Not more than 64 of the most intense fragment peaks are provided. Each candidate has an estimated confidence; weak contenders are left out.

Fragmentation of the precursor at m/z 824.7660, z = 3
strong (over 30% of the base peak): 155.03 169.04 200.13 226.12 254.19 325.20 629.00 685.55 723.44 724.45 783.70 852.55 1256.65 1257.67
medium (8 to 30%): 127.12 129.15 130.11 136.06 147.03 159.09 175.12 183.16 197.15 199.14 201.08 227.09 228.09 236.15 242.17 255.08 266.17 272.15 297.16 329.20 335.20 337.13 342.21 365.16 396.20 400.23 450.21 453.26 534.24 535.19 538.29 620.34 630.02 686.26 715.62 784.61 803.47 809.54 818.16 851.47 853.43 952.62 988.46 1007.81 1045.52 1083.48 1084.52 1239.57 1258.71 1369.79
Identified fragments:
* 175.12 = y1 +R
* 272.15 = y2 +P
* 400.23 = y3 +Q
* 723.44 = y6 +PLL
* 851.47 = y7 +Q
* 988.46 = y8 +H
* 1045.52 = y9 +G
* 1256.65 = y11 +PN
* 629.00 = y11 2+
* 1369.79 = y12 +L
* 685.55 = y12 2+
* 783.70 = y14 2+ +PV
* 155.03 = b2 +GP
* 325.20 = b4 +VA
* 453.26 = b5 +Q
* 818.16 = y15-H3PO4 2+
* 236.15 = b3-H2O
* 127.12 = a2
* 226.12 = a3
* 297.16 = a4
* 538.29 = a6
* 254.19 = b3 or y2-H2O
* 724.45 = y6 isotope
* 1257.67 = y11 isotope
Best candidate: GPVAQLSSS[+79.9663]PVLPNGHQPLLQPR
Reliability: 75%
Not ruled out: GPVAQLSS[+79.9663]SPVLPNGHQPLLQPR (confidence 10%); GPVAQLS[+79.9663]SSPVLPNGHQPLLQPR (confidence 10%)
The site of the modification is ambiguous.
Protein match: WASH complex subunit 2 (Washc2, Q6PGL7) | Residues: 1059-1081 | Taxon: Mus musculus

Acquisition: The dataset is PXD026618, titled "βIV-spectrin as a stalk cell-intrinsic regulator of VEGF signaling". The biological material was derived from Mus musculus. Recorded for this sample: material: endothelial cells. Instrument = Orbitrap Fusion Lumos. Fragment masses are of low resolution, good to about 0.5 m/z.